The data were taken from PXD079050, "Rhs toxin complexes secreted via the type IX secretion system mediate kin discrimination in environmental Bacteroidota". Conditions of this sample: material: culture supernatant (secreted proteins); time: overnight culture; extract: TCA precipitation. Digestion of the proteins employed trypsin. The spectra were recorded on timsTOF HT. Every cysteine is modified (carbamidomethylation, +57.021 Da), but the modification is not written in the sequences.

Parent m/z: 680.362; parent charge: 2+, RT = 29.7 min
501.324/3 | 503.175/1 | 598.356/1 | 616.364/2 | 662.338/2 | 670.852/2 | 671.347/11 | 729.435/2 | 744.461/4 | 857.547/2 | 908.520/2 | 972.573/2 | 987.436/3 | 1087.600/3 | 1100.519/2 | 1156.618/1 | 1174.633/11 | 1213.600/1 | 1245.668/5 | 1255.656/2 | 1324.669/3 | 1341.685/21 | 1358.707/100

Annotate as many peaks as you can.
616.364 y5, 744.461 y6 +K, 857.547 y7 +I, 972.573 y8 +D, 1087.600 y9 +D, 1174.633 y10 +S, 1245.668 y11 +A, 503.175 b5, 987.436 b9, 1100.519 b10 +I, 1213.600 b11 +I, 598.356 y5-H2O, 1156.618 y10-H2O, 671.347 precursor-H2O^2

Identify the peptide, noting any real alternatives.
NASDDIKNEIIK [99%]